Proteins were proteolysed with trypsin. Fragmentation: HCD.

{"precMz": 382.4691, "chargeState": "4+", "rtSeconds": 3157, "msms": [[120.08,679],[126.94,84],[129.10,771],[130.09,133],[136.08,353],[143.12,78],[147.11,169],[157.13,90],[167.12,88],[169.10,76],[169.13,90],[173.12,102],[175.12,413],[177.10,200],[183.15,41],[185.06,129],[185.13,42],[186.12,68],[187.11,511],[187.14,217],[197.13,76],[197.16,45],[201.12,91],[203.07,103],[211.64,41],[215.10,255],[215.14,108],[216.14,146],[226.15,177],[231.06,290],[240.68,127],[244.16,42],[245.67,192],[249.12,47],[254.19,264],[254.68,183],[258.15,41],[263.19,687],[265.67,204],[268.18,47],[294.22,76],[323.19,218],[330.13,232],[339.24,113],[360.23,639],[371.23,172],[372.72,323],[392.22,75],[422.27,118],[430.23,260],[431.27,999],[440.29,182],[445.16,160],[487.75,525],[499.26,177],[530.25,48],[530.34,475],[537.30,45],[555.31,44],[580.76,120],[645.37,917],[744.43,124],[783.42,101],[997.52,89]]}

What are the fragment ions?
175.12 y1
360.23 y3
431.27 y4
216.14 y4++
530.34 y5
265.67 y5++
645.37 y6
323.19 y6++
744.43 y7
372.72 y7++
430.23 y8++
487.75 y9++
226.15 b2
339.24 b3
440.29 b4
783.42 b7
392.22 b7++
997.52 b9
499.26 b9++
422.27 b4-H2O
211.64 b4-H2O++
268.18 b5-H2O++
186.12 internal GK
187.11 internal DV-CO
187.14 internal LT-CO
197.13 internal LT-H2O
203.07 internal DD-CO
215.10 internal DV
215.14 internal LT
231.06 internal DD
330.13 internal DDV
445.16 internal DDVD

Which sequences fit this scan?
PKLTIDDVDVAGKR
ID confidence: confident
Could also be: n/a